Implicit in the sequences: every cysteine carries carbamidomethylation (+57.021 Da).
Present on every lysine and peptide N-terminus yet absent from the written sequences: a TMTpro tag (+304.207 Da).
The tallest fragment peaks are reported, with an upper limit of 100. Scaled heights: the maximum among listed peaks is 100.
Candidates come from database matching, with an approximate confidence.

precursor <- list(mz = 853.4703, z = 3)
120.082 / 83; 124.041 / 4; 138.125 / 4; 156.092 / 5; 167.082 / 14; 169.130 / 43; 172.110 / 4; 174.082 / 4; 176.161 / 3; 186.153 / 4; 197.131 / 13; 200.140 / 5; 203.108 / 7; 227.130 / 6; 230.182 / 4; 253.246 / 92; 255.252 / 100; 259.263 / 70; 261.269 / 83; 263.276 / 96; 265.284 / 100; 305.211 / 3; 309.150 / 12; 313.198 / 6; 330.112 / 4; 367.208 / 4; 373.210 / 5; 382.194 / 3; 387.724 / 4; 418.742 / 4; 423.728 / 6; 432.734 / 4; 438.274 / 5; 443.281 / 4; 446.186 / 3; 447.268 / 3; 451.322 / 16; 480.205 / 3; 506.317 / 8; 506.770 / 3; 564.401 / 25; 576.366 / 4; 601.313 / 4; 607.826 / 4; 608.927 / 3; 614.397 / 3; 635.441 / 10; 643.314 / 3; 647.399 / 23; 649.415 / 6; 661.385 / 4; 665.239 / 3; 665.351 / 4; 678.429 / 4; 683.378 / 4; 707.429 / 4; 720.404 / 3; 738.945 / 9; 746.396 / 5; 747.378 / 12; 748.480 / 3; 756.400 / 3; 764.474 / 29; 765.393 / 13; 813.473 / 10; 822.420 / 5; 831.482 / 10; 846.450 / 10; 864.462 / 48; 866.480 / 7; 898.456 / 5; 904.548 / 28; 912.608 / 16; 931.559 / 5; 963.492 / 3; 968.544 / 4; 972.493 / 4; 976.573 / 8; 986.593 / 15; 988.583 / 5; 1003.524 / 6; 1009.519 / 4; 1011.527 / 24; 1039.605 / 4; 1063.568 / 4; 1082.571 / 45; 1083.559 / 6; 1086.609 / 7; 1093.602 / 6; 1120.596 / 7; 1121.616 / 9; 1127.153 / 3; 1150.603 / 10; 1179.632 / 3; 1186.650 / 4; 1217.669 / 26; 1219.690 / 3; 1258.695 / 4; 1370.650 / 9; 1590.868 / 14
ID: ETETVFAPVIQAGM[+15.9949]EALK, 0.99
Elemental formula: C102[13C]14H190N22[15N]4O35S
Theoretical neutral mass: 2557.3959 Da
Precursor mass error: -2.7 ppm
Explained intensity: 25%
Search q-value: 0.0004
Residues the ladder does not order: E1-T4, V9-A12, G13-M14
Peak labels: 120.082 [Imm-F]; 438.274 [PVIQ internal]; 451.322 [y1]; 564.401 [y2]; 635.441 [y3]; 747.378 [b4-H2O]; 764.474 [y4]; 765.393 [b4]; 846.450 [b5-H2O]; 864.462 [b5]; 968.544 [y6]; 1011.527 [b6]; 1082.571 [b7]; 1150.603 [y8-NH3]; 1179.632 [b8]; 1590.868 [b12]

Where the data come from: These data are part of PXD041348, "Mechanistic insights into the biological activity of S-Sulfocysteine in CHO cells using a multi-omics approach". Material from Cricetulus griseus was analysed. Sample conditions: run type: fraction series; strain: CHO-K1 GS; material: cells; extract: tryptic peptides, high pH reversed-phase fraction; fraction: fraction 3. Digestion was done with trypsin. Mass spectrometer used: timsTOF Pro.